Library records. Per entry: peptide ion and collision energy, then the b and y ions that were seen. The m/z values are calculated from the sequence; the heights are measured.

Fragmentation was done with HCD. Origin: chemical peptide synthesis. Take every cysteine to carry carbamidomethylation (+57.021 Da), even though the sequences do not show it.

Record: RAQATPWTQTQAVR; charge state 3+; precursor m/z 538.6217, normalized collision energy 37
(175.1190 27%) y1
(178.6057 2%) b3^2+
(228.1455 6%) b2
(264.6481 10%) b5^2+
(274.1874 8%) y2
(345.2245 19%) y3
(356.2041 16%) b3
(406.2141 2%) b7^2+
(427.2412 28%) b4
(456.7379 2%) b8^2+
(473.2831 27%) y4
(528.2889 100%) b5
(574.3307 66%) y5
(625.3416 2%) b6
(702.3893 48%) y6
(803.4370 67%) y7
(811.4210 23%) b7
(912.4686 7%) b8
(989.5163 13%) y8
(1086.5691 9%) y9

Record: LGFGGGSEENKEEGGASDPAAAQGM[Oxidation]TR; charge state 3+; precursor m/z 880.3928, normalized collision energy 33
(171.1128 14%) b2
(175.1190 9%) y1
(276.1666 6%) y2
(318.1812 6%) b3
(340.1632 2%) y6^2+
(375.2027 5%) b4
(411.2003 2%) y8^2+
(423.2020 2%) y3
(432.2242 3%) b5
(459.7267 52%) y9^2+
(480.2235 27%) y4
(603.2753 2%) b12^2+
(608.2820 27%) y5
(679.3192 44%) y6
(696.3073 2%) b14^2+
(705.3203 2%) b8
(750.3563 45%) y7
(760.3366 4%) b16^2+
(821.3934 23%) y8
(834.3629 5%) b9
(846.3863 4%) y17^2+
(861.3661 7%) b18^2+
(918.4462 100%) y9
(945.4110 5%) b20^2+
(948.4058 4%) b10
(967.9291 2%) y19^2+
(1033.4731 13%) y10
(1076.5007 4%) b11
(1104.4771 4%) y22^2+
(1120.5051 15%) y11
(1132.9878 3%) y23^2+
(1161.4985 7%) y24^2+
(1191.5422 4%) y12
(1205.5433 5%) b12
(1248.5637 2%) y13
(1305.5852 8%) y14
(1334.5859 6%) b13
(1391.6074 3%) b14
(1434.6278 4%) y15
(1721.7249 5%) b18

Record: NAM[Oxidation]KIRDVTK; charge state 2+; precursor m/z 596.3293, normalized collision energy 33
(147.1128 100%) y1
(186.0873 21%) b2
(248.1605 36%) y2
(333.1227 8%) b3
(347.2289 20%) y3
(423.2185 9%) b7^2+
(462.2558 4%) y4
(503.7893 20%) y8^2+
(523.2766 6%) b9^2+
(539.3079 18%) y9^2+
(618.3569 21%) y5
(731.4410 32%) y6
(845.4298 19%) b7
(859.5359 31%) y7
(944.4982 11%) b8
(1006.5714 11%) y8
(1045.5459 7%) b9

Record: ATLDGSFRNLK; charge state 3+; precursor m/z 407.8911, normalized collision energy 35
(147.1128 81%) y1
(173.0921 43%) b2
(260.1969 17%) y2
(339.2083 9%) y5^2+
(382.7243 8%) y6^2+
(411.2350 93%) y7^2+
(468.7485 100%) y8^2+
(525.2905 39%) y9^2+
(530.3409 20%) y4
(575.8144 8%) y10^2+
(677.4093 13%) y5
(764.4413 18%) y6
(821.4628 78%) y7
(936.4897 90%) y8

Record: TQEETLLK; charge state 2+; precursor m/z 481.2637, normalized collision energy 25
(147.1128 11%) y1
(230.1135 52%) b2
(260.1969 7%) y2
(359.1561 5%) b3
(366.7105 1%) y6^2+
(373.2809 3%) y3
(430.7398 10%) y7^2+
(474.3286 7%) y4
(488.1987 1%) b4
(589.2464 1%) b5
(603.3712 13%) y5
(702.3304 2%) b6
(732.4138 100%) y6
(815.4146 1%) b7
(860.4724 6%) y7

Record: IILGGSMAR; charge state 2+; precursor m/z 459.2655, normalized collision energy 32
(175.1190 5%) y1
(227.1754 23%) b2
(246.1561 1%) y2
(340.2595 1%) b3
(346.1814 1%) y7^2+
(377.1966 1%) y3
(397.2809 1%) b4
(464.2286 1%) y4
(521.2501 7%) y5
(578.2715 47%) y6
(691.3556 100%) y7
(804.4396 7%) y8

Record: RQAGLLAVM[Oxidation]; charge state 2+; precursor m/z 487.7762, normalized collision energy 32
(166.0532 100%) y1
(263.6584 1%) b5^2+
(265.1216 24%) y2
(285.1670 1%) b2
(320.2005 3%) b6^2+
(336.1588 2%) y3
(355.7190 3%) b7^2+
(405.2532 5%) b8^2+
(413.2256 1%) b4
(449.2428 1%) y4
(526.3096 15%) b5
(639.3937 29%) b6
(710.4308 77%) b7
(809.4992 49%) b8

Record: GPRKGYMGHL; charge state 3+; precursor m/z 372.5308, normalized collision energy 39
(132.1019 65%) y1
(155.0815 28%) b2
(248.6532 12%) b5^2+
(269.1608 100%) y2
(311.1826 50%) b3
(326.1823 56%) y3
(439.2776 34%) b4
(457.2228 34%) y4
(496.2990 38%) b5
(659.3624 20%) b6
(790.4028 21%) b7
(847.4243 21%) b8

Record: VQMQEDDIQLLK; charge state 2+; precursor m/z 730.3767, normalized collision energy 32
(147.1128 29%) y1
(228.1343 100%) b2
(260.1969 22%) y2
(359.1747 8%) b3
(373.2809 15%) y3
(501.3395 13%) y4
(614.4236 6%) y5
(729.4505 6%) y6
(844.4775 11%) y7
(973.5201 11%) y8
(1101.5786 8%) y9
(1232.6191 10%) y10

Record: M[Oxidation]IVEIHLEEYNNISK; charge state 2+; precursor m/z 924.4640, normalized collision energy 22
(147.1128 16%) y1
(234.1448 61%) y2
(261.1267 25%) b2
(360.1952 29%) b3
(602.3218 59%) b5
(739.3807 65%) b6
(751.3532 30%) b12^2+
(794.4043 85%) y13^2+
(852.4648 72%) b7
(867.4207 31%) y7
(996.4633 77%) y8
(1110.5499 66%) b9
(1246.6062 100%) y10

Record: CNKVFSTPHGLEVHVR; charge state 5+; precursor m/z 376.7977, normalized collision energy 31
(175.1190 43%) y1
(206.1268 31%) y3^2+
(255.6610 25%) y4^2+
(274.1874 42%) y2
(275.0808 19%) b2
(316.1788 23%) y8^3+
(320.1823 4%) y5^2+
(348.5297 39%) y9^3+
(376.7243 9%) y6^2+
(403.1758 16%) b3
(405.2350 24%) y7^2+
(411.2463 52%) y3
(473.7645 100%) y8^2+
(502.2442 17%) b4
(510.3147 29%) y4
(522.2909 45%) y9^2+
(616.3307 15%) y11^2+
(639.3573 37%) y5
(752.4413 18%) y6
(809.4628 79%) y7
(946.5217 18%) y8
(1043.5745 7%) y9

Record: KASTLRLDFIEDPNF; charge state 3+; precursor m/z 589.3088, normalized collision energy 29
(166.0863 30%) y1
(200.1394 2%) b2
(280.1292 2%) y2
(377.1819 5%) y3
(443.2613 4%) b8^2+
(516.7955 9%) b9^2+
(573.3375 17%) b10^2+
(637.8588 20%) b11^2+
(695.3723 100%) b12^2+
(743.8986 8%) b13^2+
(800.9201 17%) b14^2+
(885.5153 5%) b8
(1145.6677 2%) b10

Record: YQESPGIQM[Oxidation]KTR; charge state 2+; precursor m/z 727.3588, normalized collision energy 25
(175.1190 6%) y1
(276.1666 5%) y2
(292.1292 70%) b2
(404.2616 3%) y3
(421.1718 35%) b3
(473.7606 21%) y8^2+
(508.2038 31%) b4
(517.2766 31%) y9^2+
(551.2970 6%) y4
(581.7979 32%) y10^2+
(645.8271 17%) y11^2+
(679.3556 17%) y5
(775.3621 5%) b7
(792.4396 2%) y6
(849.4611 7%) y7
(903.4207 1%) b8
(946.5139 100%) y8
(1033.5459 39%) y9
(1162.5885 53%) y10
(1178.5510 1%) b10
(1279.5988 2%) b11